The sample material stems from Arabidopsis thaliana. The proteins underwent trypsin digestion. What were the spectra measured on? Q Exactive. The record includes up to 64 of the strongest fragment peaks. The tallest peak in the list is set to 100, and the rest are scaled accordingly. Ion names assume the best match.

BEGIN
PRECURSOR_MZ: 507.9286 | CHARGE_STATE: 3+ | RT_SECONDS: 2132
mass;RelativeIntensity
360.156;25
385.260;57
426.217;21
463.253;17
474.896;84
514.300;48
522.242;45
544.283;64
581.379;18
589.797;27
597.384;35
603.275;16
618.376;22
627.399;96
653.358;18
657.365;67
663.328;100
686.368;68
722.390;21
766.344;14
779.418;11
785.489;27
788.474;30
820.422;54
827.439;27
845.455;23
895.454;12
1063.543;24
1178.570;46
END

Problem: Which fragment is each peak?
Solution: [(544.283, "y4"), (657.365, "y5"), (820.422, "y6"), (1063.543, "y8"), (1178.570, "y9"), (589.797, "y9^2"), (663.328, "y10^2"), (360.156, "int. PFD"), (766.344, "int. PFDDKY")]

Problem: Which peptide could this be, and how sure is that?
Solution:
1. VPFDDKYLFSYK, probability 99%

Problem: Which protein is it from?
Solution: (thale cress) hypothetical protein (AT9943_LOCUS3214, A0A7G2E0W2), residues 396 to 407 (not unique: other genes encoding it, 4).

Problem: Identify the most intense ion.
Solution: The annotation at m/z 663.328 is y10^2, which stands for the last 10 residues (FDDKYLFSYK), charge 2+.

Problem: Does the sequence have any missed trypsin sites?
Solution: The sequence shows 1: after K6.